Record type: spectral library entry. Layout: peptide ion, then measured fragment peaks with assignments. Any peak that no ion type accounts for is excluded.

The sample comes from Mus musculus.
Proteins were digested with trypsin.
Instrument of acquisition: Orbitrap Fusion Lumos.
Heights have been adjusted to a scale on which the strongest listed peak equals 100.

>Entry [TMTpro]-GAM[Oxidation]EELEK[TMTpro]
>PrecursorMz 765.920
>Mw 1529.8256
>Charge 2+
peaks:
305.214,57.5 <whole tag>
362.235,35.3 <b1+>
405.275,13.4 <a2+>
433.272,35.5 <b2+>
451.319,100.0 <y1+>
516.309,10.6 <b3-CH4SO+>
562.354,8.6 <y2-H2O+>
580.361,30.5 <y2+>
645.351,25.5 <b4-CH4SO+>
693.445,38.0 <y3+>
709.350,11.3 <b4+>
774.392,42.8 <b5-CH4SO+>
822.485,14.3 <y4+>
838.390,21.6 <b5+>
887.477,25.3 <b6-CH4SO+>
951.530,11.6 <y5+>
1016.519,37.7 <b7-CH4SO+>
1080.526,17.0 <b7+>
//
Match confidence: 99%

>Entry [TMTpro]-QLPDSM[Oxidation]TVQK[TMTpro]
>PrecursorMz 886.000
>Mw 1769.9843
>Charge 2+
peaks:
305.214,24.6 <whole tag>
405.277,14.3 <a1+>
433.273,100.0 <b1+>
451.320,31.3 <y1+>
518.361,20.3 <a2+>
546.358,55.1 <b2+>
579.378,21.2 <y2+>
678.443,16.6 <y3+>
758.436,26.5 <b4+>
779.494,22.3 <y4+>
845.473,15.4 <b5+>
949.562,19.1 <y6-CH4SO+>
1029.550,15.1 <b7-CH4SO+>
1161.644,40.5 <y8-CH4SO+>
1225.631,15.6 <y8+>
1274.729,16.5 <y9-CH4SO+>
//
Match confidence: 99%

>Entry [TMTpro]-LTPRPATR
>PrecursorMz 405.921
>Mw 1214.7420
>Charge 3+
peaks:
112.087,14.9 <immonium R-NH3>
158.092,25.8 <y1-NH3+>
175.119,100.0 <y1+>
305.214,63.9 <whole tag>
347.203,6.9 <y3+>
418.298,45.6 <b1+>
427.229,17.8 <y4-NH3+>
444.256,72.9 <y4+>
519.345,19.4 <b2+>
583.329,8.0 <y5-NH3+>
680.382,66.0 <y6-NH3+>
697.410,14.4 <y6+>
781.430,34.4 <y7-NH3+>
//
Match confidence: 98%

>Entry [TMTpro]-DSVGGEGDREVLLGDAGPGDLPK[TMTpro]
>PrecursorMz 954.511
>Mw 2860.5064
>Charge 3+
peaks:
270.106,4.9 <int PGD>
305.213,12.3 <whole tag>
420.240,23.0 <b1+>
451.318,17.7 <y1+>
465.781,4.2 <y6++>
507.271,5.1 <b2+>
548.371,100.0 <y2+>
606.340,13.8 <b3+>
645.297,4.3 <b10-NH3++>
661.454,47.7 <y3+>
663.363,4.6 <b4+>
703.344,4.8 <b11++>
833.494,4.5 <y5+>
844.936,4.0 <b14++>
849.425,14.9 <b6+>
930.557,10.7 <y6+>
987.575,9.6 <y7+>
1007.044,4.5 <y17++>
1021.471,13.3 <b8+>
1043.510,5.3 <b19++>
1058.611,30.1 <y8+>
1230.661,10.3 <y10+>
1289.586,6.5 <b10-NH3+>
1518.760,8.1 <b12+>
1631.851,7.7 <b13+>
1803.899,70.7 <b15+>
1841.036,12.9 <y15+>
1874.936,8.1 <b16+>
1931.958,12.5 <b17+>
2201.057,58.1 <b20+>
2314.140,17.1 <b21+>
2442.258,13.5 <y22+>
//
Match confidence: 99%

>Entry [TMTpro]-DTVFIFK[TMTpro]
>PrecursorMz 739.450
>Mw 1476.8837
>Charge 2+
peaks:
120.081,25.3 <immonium F>
173.128,5.6 <int TV-CO>
201.123,6.1 <int TV>
305.214,28.5 <whole tag>
420.242,49.5 <b1+>
451.320,75.1 <y1+>
493.292,6.8 <a2+>
503.280,5.4 <b2-H2O+>
521.289,39.1 <b2+>
592.362,22.1 <a3+>
598.389,62.9 <y2+>
620.358,58.1 <b3+>
711.471,33.4 <y3+>
730.439,9.4 <precursor-H2O++>
767.426,100.0 <b4+>
852.516,11.5 <a5+>
858.541,34.2 <y4+>
880.511,61.7 <b5+>
999.583,11.6 <a6+>
1027.582,18.7 <b6+>
1058.655,12.8 <y6+>
//
Match confidence: 99%